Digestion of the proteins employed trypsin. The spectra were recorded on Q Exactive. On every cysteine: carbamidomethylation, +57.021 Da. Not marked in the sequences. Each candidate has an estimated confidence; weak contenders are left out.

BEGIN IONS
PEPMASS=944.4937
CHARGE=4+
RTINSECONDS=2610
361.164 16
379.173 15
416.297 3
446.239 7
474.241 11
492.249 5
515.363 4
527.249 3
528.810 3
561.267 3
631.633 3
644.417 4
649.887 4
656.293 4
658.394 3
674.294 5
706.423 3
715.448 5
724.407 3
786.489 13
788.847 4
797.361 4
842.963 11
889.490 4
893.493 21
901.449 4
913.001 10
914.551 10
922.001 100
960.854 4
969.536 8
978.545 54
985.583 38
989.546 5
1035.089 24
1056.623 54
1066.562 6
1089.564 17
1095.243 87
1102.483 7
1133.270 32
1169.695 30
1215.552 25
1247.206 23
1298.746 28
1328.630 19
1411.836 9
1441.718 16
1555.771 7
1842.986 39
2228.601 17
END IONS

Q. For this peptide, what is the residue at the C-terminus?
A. K, lysine.

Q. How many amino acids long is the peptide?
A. Length: 37 residues.

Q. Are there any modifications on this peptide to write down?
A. Nope.

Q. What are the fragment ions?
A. {"416.297": "y3", "474.241": "b5-H2O", "492.249": "b5", "515.363": "y4", "528.810": "y10++", "561.267": "b6-H2O", "644.417": "y5", "649.887": "y12++", "706.423": "y13++", "715.448": "y6", "786.489": "y7", "788.847": "b16-NH3++", "797.361": "b16++", "842.963": "y16++", "893.493": "y17++", "901.449": "b18-H2O++", "913.001": "y18-H2O++", "914.551": "y8", "922.001": "y18++", "969.536": "y19-H2O++", "978.545": "y19++", "985.583": "y9", "989.546": "y29+++", "1035.089": "y20++", "1056.623": "y10", "1095.243": "y32+++", "1169.695": "y11", "1247.206": "y24++", "1298.746": "y12", "1411.836": "y13", "1842.986": "y18"}

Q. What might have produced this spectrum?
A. {"GGYTISDDSSGNKPDVILIGTGSELEIAAQAAEVLRK": 0.99}

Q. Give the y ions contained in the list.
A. y3, y4, y5, y6, y7, y8, y9, y10, y11, y12, y13, y16, y17, y18, y19, y20, y24, y29 and y32.

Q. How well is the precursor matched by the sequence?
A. A theoretical m/z of 944.4904 puts the error at +3.5 ppm.

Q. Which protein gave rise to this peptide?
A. Transketolase-1, chloroplastic (TKL-1, Q8RWV0), residues 615 to 651 (other genes whose proteins hold it: 1).

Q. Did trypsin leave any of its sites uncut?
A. 1; cleavage was missed after R36.